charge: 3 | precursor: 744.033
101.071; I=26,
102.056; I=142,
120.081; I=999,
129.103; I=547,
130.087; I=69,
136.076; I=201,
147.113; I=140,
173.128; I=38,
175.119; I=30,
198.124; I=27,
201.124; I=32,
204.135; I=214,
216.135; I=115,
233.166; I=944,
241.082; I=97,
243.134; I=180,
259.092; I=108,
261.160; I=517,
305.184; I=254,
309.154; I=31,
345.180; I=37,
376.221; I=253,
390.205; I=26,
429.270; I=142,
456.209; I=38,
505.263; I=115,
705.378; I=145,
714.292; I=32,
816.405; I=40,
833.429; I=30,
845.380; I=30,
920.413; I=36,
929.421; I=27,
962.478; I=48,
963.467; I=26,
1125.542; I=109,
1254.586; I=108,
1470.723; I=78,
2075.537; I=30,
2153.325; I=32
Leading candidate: IFIEEESKEYEQSLEATGK (confidence 99%)
Theoretical neutral mass: 2229.0689 Da; Matched intensity: 92%; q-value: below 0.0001; Source protein: Universal stress family protein (FUT82_10575, A0A0B7GYU9); Residues: 56-74; Precursor neutral mass: 2229.077 Da; Order not shown by the fragments: I1-F2, I3-K8, S13-L14
Assignments: 147.113 (y1), 204.135 (y2), 305.184 (y3), 376.221 (y4), 505.263 (y5), 705.378 (y7), 833.429 (y8), 962.478 (y9), 1125.542 (y10), 1254.586 (y11), 261.160 (b2), 963.467 (b16^2), 129.103 (y1-H2O), 130.087 (y1-NH3), 816.405 (y8-NH3), 920.413 (y16-NH3^2), 233.166 (a2), 173.128 (int SL-CO), 198.124 (int SK-H2O), 201.124 (int SL), 216.135 (int SK), 241.082 (int EE-H2O), 243.134 (int IE), 259.092 (int EE), 345.180 (int ESK), 390.205 (int FIE), 101.071 (Imm-Q), 102.056 (Imm-E), 120.081 (Imm-F), 136.076 (Imm-Y)

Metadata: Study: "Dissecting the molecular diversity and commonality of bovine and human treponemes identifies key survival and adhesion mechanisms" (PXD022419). Conditions of this sample: material: cell pellet. Digestion: trypsin. Analysis was carried out on Q Exactive.